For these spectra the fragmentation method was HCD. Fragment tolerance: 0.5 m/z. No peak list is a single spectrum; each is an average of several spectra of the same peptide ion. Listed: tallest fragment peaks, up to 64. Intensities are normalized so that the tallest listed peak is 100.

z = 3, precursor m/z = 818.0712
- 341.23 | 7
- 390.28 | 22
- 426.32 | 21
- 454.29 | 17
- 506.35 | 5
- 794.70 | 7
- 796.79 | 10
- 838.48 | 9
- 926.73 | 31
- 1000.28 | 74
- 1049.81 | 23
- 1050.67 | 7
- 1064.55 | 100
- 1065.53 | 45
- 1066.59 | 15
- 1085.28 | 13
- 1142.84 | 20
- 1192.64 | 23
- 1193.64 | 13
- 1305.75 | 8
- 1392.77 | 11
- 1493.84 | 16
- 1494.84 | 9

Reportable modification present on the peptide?
No modifications to list.

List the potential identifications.
1. APDAVFSTAVTSLKPEDAFDTNR | 99%

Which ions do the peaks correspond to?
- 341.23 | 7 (none)
- 390.28 | 22 (y3)
- 426.32 | 21 (a5)
- 454.29 | 17 (b5)
- 506.35 | 5 (none)
- 794.70 | 7 (y22(3+))
- 796.79 | 10 (y14(2+))
- 838.48 | 9 (y7)
- 926.73 | 31 (y17(2+))
- 1000.28 | 74 (y18(2+))
- 1049.81 | 23 (y19(2+))
- 1050.67 | 7 (none)
- 1064.55 | 100 (y9)
- 1065.53 | 45 (y9 13C)
- 1066.59 | 15 (none)
- 1085.28 | 13 (y20(2+))
- 1142.84 | 20 (y21(2+))
- 1192.64 | 23 (y10)
- 1193.64 | 13 (y10 13C)
- 1305.75 | 8 (y11)
- 1392.77 | 11 (y12)
- 1493.84 | 16 (y13)
- 1494.84 | 9 (y13 13C)

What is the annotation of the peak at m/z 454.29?
Identity of m/z 454.29: b5 - the first 5 residues (APDAV), charge 1+.

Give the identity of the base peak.
The peak at m/z 1064.55 is assigned to y9, which represents the last 9 residues (PEDAFDTNR), charge 1+.

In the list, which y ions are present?
y3, y7, y9, y10, y11, y12, y13, y14, y17, y18, y19, y20, y21 and y22.

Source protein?
3-deoxy-manno-octulosonate cytidylyltransferase (KDSB, Q9M4G3), residues 169 to 191.